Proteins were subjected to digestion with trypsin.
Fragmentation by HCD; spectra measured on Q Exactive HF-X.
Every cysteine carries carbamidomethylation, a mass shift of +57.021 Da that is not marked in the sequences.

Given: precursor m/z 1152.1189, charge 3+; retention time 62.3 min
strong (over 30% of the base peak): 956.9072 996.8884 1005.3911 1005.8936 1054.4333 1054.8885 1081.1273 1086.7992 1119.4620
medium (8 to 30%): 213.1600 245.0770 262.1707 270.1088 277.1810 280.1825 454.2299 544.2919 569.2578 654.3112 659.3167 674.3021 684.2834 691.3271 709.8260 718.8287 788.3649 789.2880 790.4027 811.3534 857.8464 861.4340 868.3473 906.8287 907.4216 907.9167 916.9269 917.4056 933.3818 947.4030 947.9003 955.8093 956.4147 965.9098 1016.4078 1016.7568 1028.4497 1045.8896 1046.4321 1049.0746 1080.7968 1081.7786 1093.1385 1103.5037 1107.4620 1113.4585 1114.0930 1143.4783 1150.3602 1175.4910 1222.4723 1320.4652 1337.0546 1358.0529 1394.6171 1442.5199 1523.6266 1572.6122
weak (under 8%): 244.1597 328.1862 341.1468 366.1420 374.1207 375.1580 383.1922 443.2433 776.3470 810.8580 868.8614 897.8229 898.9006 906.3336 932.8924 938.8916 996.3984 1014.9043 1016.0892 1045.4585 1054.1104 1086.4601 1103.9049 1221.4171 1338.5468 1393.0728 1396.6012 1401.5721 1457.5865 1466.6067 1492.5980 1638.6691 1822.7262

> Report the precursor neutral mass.
First m/z − 1.00728, then × 3: 3453.335 Da.

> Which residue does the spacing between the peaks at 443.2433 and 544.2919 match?
gap=101.0486; residue=threonine (T); residue mass=101.0477

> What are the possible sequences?
VLDEEGS[Phospho]ER[Label:13C(6)]EFDEDS[Phospho]DEK[Label:2H(4)]EEEEDTYEK[Label:2H(4)], probability 99%

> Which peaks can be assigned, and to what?
y2 at 280.1825, y3 at 443.2433, y4 at 544.2919, y5 at 659.3167, y6 at 788.3649, y7 at 917.4056, y8 at 1046.4321, y9 at 1175.4910, y10++ at 654.3112, y11++ at 718.8287, y12++ at 776.3470, b2 at 213.1600, b3 at 328.1862, b12 at 1492.5980, y2-H2O at 262.1707, y8-H2O at 1028.4497, y11-H2O++ at 709.8260, y13-H3PO4++ at 810.8580, y15-H3PO4++ at 932.8924, y17-H2O++ at 1103.9049, y25-H3PO4++ at 1572.6122, b12-H3PO4 at 1394.6171, b14-H3PO4 at 1638.6691, b24-H3PO4++ at 1457.5865, p-H3PO4+++ at 1119.4620, internal DEE at 374.1207, y13-H3PO4++ 13C at 811.3534

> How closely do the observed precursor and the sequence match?
The computed m/z is 1152.1157; the error is therefore +2.8 ppm.

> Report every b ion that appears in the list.
b2, b3 and b12.

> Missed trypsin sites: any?
No, none.